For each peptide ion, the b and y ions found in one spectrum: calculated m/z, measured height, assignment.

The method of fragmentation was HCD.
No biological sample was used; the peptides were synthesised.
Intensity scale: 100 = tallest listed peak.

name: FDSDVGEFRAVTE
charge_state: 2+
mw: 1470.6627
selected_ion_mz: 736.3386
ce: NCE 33
x: [148.060,249.108,263.103,350.135,465.162,527.235,562.754,564.230,575.315,722.383,851.426,908.447,1007.516,1053.464,1122.543,1124.501,1209.575,1223.569,1324.602,1324.617]
i: [13,30,50,9,26,1,1,3,8,29,11,100,27,3,12,6,23,6,10,10]
ann: ["y1+","y2+","b2+","b3+","b4+","b9++","b10++","b5+","y5+","y6+","y7+","y8+","y9+","b9+","y10+","b10+","y11+","b11+","y12+","b12+"]

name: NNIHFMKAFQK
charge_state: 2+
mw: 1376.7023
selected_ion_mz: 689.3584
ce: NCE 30
x: [147.113,229.093,275.171,342.177,422.240,479.236,493.277,518.773,575.315,621.372,626.305,752.412,757.345,899.481,956.477,1036.540,1103.546,1149.624]
i: [23,100,16,37,16,31,18,50,8,9,17,30,15,59,8,82,21,7]
ann: ["y1+","b2+","y2+","b3+","y3+","b4+","y4+","y8++","y9++","y5+","b5+","y6+","b6+","y7+","b8+","y8+","b9+","y9+"]

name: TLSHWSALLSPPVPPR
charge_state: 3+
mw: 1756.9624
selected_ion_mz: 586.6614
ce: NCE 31
x: [175.119,215.139,283.176,331.703,369.224,375.219,439.230,468.293,548.793,565.346,597.319,625.309,662.398,712.341,749.430,783.378,862.515,896.462,1009.547,1096.579]
i: [4,4,14,100,18,3,3,6,1,73,3,6,52,4,19,17,4,35,9,8]
ann: ["y1+","b2+","y5++","y6++","y3+","y7++","b4+","y4+","b10++","y5+","b11++","b5+","y6+","b6+","y7+","b7+","y8+","b8+","b9+","b10+"]

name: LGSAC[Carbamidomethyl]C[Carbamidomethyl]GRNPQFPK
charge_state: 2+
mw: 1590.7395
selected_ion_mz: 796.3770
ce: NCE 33
x: [147.113,171.113,244.166,258.145,391.234,488.708,537.234,601.264,616.345,632.290,674.798,711.324,739.835,862.366,943.511,976.409,1103.542,1201.520,1348.589,1478.663]
i: [21,7,100,10,31,7,9,16,9,6,14,7,19,10,9,23,9,36,66,7]
ann: ["y1+","b2+","y2+","b3+","y3+","b9++","b10++","b11++","y5+","y10++","b12++","y12++","y13++","b8+","y8+","b9+","y9+","b11+","b12+","y13+"]

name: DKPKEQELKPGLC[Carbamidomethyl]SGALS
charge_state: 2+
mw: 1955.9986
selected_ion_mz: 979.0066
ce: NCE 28
x: [219.134,244.129,341.182,469.277,594.255,598.320,726.378,762.398,805.914,808.919,834.425,855.421,857.446,861.413,869.943,921.493,926.485,968.505,989.508,1096.600,1102.593,1231.635,1359.694,1363.758]
i: [2,4,1,6,5,6,7,5,7,3,6,11,100,70,39,43,75,23,17,36,7,4,3,2]
ann: ["y2+","b2+","b3+","b4+","y6+","b5+","b6+","b13++","b14++","y15++","b15++","b7+","y16++","y9+","b16++","y17++","b17++","b8+","y10+","b9+","y11+","y12+","y13+","b12+"]

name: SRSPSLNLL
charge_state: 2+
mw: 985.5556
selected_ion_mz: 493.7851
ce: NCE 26
x: [132.102,244.140,245.186,258.132,314.674,331.172,359.229,371.696,428.238,472.313,515.257,628.341,656.398,742.384,855.468]
i: [12,3,18,1,3,3,2,23,28,1,13,21,1,100,22]
ann: ["y1+","b2+","y2+","b5++","b6++","b3+","y3+","b7++","b8++","y4+","b5+","b6+","y6+","b7+","b8+"]

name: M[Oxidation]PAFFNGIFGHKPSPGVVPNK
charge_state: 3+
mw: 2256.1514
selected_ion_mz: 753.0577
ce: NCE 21
x: [147.113,245.095,316.133,358.208,457.277,463.201,511.803,608.844,610.269,618.287,682.334,767.430,824.452,894.504,897.986,900.948,950.482,971.520,999.009,1007.039,1055.565]
i: [11,53,30,74,11,28,10,8,9,6,87,13,28,57,71,11,69,100,5,57,32]
ann: ["y1+","b2+","b3+","y3+","y4+","b4+","y10++","y12++","b5+","b11++","b12++","y15++","y16++","y9+","y17++","b17++","b18++","y18++","b19++","y19++","y20++"]

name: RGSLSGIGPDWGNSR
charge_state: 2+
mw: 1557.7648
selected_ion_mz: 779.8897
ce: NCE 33
x: [175.119,433.215,619.295,671.383,728.405,831.374,888.396,940.485,1058.501,1126.564,1145.533,1402.671]
i: [15,3,100,9,9,2,6,84,3,3,3,4]
ann: ["y1+","y4+","y5+","b7+","b8+","y7+","y8+","b10+","y10+","b11+","y11+","y14+"]

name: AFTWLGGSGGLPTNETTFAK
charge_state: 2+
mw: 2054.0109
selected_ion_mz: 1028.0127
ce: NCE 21
x: [147.113,218.150,219.113,320.160,365.218,466.266,506.240,567.314,619.324,676.345,696.356,718.854,733.367,775.396,810.399,820.399,868.436,877.420,911.447,918.960,934.442,1008.500,1047.526,1121.584,1144.579,1178.605,1235.627,1245.626,1322.659,1359.669,1379.680,1436.702,1488.712,1549.786,1589.759,1690.807,1735.865,1837.875,1908.913]
i: [4,9,2,8,7,6,11,6,24,8,3,1,7,8,3,11,15,4,2,13,10,100,35,9,1,16,27,1,12,1,20,65,2,15,2,2,2,4,1]
ann: ["y1+","y2+","b2+","b3+","y3+","y4+","b4+","y5+","b5+","b6+","y6+","y15++","b7+","y16++","y7+","b8+","y17++","b9+","y8+","y18++","b10+","y9+","b11+","y10+","b12+","y11+","y12+","b13+","y13+","b14+","y14+","y15+","b15+","y16+","b16+","b17+","y17+","b18+","b19+"]

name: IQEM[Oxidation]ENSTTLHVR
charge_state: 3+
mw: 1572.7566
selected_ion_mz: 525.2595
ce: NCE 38
x: [175.119,206.127,242.150,262.669,274.187,313.193,363.716,371.193,407.233,411.246,464.254,524.330,528.775,625.378,726.426,813.458,927.501,1056.543]
i: [70,18,39,6,48,7,4,11,7,100,6,52,8,84,43,51,33,31]
ann: ["y1+","y3++","b2+","y4++","y2+","y5++","y6++","b3+","y7++","y3+","y8++","y4+","y9++","y5+","y6+","y7+","y8+","y9+"]

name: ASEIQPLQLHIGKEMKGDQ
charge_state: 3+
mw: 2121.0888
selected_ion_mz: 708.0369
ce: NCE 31
x: [147.076,159.076,288.119,401.203,447.220,692.356,797.424,861.454,892.419,917.996,1005.503,1142.562,1593.842]
i: [6,14,32,11,7,10,100,9,18,7,9,6,6]
ann: ["y1+","b2+","b3+","b4+","y4+","y12++","y14++","y15++","y8+","y16++","y9+","y10+","y14+"]